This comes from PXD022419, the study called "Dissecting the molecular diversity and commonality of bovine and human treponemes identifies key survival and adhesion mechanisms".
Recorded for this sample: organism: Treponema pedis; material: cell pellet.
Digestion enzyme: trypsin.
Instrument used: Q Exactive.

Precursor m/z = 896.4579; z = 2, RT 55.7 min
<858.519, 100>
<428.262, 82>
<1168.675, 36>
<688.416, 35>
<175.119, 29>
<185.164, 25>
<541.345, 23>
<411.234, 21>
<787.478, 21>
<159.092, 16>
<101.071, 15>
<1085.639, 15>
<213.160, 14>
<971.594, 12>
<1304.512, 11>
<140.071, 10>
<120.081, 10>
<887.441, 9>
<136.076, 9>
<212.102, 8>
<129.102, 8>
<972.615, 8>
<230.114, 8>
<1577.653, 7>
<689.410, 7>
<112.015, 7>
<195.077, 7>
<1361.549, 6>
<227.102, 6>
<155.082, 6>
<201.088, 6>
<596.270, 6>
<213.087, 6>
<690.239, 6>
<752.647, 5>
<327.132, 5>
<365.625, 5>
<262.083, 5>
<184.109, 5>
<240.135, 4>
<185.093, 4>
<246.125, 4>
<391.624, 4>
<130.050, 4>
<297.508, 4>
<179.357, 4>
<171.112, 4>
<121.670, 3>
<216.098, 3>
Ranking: {"QTDSQM[+15.9949]NIAVFLPGVR": 0.99}
Mods: oxidation on M6; Precursor error: +1.5 ppm; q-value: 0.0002; Source protein: Lipoprotein (TPE_1058, S6A8B8); Precursor neutral mass: 1790.901 Da; Residues the ladder does not order: Q1-T2, D3-M6, P13-V15
Annotation:
a1 101.071
imm F 120.081
internal-PG 155.082
internal-AV 171.112
y1 175.119
b2-H2O 212.102
b2-NH3 213.087
internal-SQ 216.098
b2 230.114
internal-M[+15.9949]N 262.083
b3-H2O 327.132
y4-NH3 411.234
y4 428.262
y5 541.345
y6 688.416
b6-NH3 690.239
y7 787.478
y8 858.519
precursor-H2O²⁺ 887.441
y9 971.594
y10 1085.639